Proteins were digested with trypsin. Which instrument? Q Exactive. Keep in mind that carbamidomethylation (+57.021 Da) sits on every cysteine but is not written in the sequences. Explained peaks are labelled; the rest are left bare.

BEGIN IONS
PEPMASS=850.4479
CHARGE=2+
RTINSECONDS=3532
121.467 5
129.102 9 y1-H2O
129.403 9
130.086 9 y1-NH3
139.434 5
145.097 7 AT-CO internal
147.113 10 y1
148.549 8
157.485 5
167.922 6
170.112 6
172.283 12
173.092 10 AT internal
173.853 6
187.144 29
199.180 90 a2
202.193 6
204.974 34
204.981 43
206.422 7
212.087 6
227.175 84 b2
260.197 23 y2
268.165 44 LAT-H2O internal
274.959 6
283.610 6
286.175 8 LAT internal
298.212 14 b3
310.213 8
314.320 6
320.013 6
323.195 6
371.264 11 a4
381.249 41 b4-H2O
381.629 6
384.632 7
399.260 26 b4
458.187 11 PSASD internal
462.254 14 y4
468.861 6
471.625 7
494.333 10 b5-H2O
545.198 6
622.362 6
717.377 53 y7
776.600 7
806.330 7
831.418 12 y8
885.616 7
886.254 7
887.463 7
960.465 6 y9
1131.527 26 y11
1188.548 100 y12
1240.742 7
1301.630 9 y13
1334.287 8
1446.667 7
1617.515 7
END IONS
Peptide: LLATLGGNENPSASDIK
ID confidence: secure, 99%
Precursor mass error: +1.4 ppm; Share of listed intensity explained: 66%; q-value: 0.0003; Measured neutral mass: 1698.881 Da; Termini: one end was not made by the enzyme